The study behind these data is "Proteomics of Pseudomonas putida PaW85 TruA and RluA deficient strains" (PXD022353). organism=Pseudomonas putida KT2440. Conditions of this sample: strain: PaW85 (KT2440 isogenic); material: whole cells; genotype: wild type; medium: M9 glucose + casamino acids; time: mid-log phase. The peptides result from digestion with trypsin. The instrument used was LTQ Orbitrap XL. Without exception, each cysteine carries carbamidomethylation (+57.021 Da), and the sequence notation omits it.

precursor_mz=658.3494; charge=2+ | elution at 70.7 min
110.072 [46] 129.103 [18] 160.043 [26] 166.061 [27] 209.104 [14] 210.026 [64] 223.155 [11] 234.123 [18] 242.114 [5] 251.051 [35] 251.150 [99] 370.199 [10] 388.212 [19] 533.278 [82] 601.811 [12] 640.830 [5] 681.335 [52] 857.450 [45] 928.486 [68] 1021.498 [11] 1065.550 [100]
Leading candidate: LHHAYLFTGTR (90%)
Mods: none
Chemical formula: C61H90N18O15
Monoisotopic mass: 1314.6833 Da
Precursor error: +0.7 ppm
Matched intensity: 66%
Bond coverage: 4 of 10
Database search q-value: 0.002
Protein's organism: Pseudomonas putida
Identified fragments: {"110.072": "immonium H", "209.104": "int HA", "223.155": "a2", "251.150": "b2", "370.199": "b3-18", "388.212": "b3", "533.278": "y9^2", "601.811": "y10^2", "857.450": "y7", "928.486": "y8", "1065.550": "y9"}